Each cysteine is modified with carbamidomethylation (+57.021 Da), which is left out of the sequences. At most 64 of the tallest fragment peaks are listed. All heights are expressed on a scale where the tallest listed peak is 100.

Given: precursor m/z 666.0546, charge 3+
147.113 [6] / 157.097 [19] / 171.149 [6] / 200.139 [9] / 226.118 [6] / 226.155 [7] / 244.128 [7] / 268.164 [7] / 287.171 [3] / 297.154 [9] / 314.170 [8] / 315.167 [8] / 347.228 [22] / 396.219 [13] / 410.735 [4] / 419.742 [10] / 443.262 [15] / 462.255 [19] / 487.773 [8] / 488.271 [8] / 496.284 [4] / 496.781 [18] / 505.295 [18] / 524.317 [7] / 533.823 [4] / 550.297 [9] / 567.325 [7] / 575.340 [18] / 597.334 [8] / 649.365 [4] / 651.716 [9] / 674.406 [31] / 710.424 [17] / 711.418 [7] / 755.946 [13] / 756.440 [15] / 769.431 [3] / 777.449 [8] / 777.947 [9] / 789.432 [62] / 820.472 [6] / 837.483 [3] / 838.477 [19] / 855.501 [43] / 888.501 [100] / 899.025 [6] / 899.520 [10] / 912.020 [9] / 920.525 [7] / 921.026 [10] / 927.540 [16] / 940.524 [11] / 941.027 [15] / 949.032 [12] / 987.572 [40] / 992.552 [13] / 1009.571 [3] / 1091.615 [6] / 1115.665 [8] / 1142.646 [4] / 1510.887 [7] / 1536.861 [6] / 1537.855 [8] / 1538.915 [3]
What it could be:
  VGSAKPGLQK(+43.01)VVDVLDSIK - firm
Molecular formula: C88H154N24O28
Matched intensity: 76%
Taxon: Homo sapiens
Neutral mass: 1995.142 Da
Marked peaks: 147.113 -> y1; 347.228 -> y3; 462.255 -> y4; 575.340 -> y5; 674.406 -> y6; 789.432 -> y7; 888.501 -> y8; 987.572 -> y9; 777.449 -> y14^2+; 920.525 -> y17^2+; 949.032 -> y18^2+; 157.097 -> b2; 244.128 -> b3; 315.167 -> b4; 443.262 -> b5; 597.334 -> b7; 710.424 -> b8; 838.477 -> b9; 419.742 -> b9^2+; 1009.571 -> b10; 505.295 -> b10^2+; 711.418 -> b14^2+; 1536.861 -> y14-NH3; 912.020 -> y17-NH3^2+; 940.524 -> y18-NH3^2+; 226.118 -> b3-H2O; 297.154 -> b4-H2O; 820.472 -> b9-H2O; 410.735 -> b9-H2O^2+; 992.552 -> b10-NH3; 496.284 -> b10-H2O^2+; 496.781 -> b10-NH3^2+; 1091.615 -> b11-NH3; 287.171 -> a4; 200.139 -> internal-AK; 226.155 -> internal-KP; 268.164 -> internal-PGL; 314.170 -> internal-VVD; 567.325 -> internal-PGLQK(+43.01); 777.947 -> y14^2+ isotope; 921.026 -> y17^2+ isotope; 941.027 -> y18-NH3^2+ isotope; 1537.855 -> y14-NH3 isotope

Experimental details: Material from Homo sapiens was analysed. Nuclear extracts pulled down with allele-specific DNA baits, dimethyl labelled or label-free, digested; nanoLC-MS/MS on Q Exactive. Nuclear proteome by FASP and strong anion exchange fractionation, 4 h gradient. Recorded for this sample: strain: LoVo. The peptides come from proteins digested with trypsin. Fragmentation was done with HCD.